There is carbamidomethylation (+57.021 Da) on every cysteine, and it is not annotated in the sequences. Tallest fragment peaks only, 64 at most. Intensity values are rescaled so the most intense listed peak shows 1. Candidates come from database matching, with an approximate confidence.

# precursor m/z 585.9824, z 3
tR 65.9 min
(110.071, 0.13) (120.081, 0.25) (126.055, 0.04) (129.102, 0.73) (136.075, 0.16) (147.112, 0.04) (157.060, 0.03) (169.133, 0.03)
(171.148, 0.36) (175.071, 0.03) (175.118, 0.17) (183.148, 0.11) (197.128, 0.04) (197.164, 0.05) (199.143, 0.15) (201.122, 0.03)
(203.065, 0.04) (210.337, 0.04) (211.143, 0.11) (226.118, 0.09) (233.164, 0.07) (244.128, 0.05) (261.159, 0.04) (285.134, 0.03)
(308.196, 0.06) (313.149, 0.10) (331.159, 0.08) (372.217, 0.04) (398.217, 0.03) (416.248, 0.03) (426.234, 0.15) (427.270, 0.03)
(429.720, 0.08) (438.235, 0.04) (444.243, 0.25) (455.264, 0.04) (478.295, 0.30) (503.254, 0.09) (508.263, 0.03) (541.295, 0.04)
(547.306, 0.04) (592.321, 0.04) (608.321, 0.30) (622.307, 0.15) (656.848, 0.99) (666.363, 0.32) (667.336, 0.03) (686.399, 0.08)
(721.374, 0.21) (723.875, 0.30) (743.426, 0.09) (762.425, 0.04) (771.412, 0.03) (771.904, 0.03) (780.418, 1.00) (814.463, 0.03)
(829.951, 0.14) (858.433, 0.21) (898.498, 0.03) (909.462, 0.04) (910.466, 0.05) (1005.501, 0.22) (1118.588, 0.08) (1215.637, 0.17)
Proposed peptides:
1) SDKLPPIFHVNWFR (confident, 99%)
Modified residues: none
Mass error: -0.2 ppm
Bond coverage: 11 of 13
Source protein: phosphoenolpyruvate carboxykinase (GTP) (LOC116303070, A0A6P8IMW7)
Residues the ladder does not order: S1-D2, W12-F13
Marked peaks:
110.071,imm H
120.081,imm F
175.071,a2
175.118,y1
183.148,int LP-CO
203.065,b2
211.143,int LP
233.164,int IF-CO
244.128,int DK
261.159,int IF
285.134,int FH
308.196,int LPP
313.149,b3-H2O
331.159,b3
398.217,int IFH
416.248,a4
426.234,b4-H2O
429.720,y6 2+
444.243,b4
455.264,int PPIF
503.254,y7 2+
508.263,y3
541.295,b5
592.321,int PPIFH
608.321,y9 2+
622.307,y4
656.848,y10 2+
721.374,y5
858.433,y6
898.498,b8
1005.501,y7
1118.588,y8
1215.637,y9

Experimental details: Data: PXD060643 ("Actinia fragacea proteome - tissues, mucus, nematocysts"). Taxonomy: Actinia fragacea. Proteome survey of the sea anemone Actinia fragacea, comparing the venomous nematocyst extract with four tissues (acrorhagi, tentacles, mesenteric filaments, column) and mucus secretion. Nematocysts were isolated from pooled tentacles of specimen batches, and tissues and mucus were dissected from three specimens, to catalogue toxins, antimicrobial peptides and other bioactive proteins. Experimental condition: material: nematocysts; extract: SDT buffer protein extract, trypsin digest. Cleaved with trypsin. Analysis was carried out on Q Exactive HF.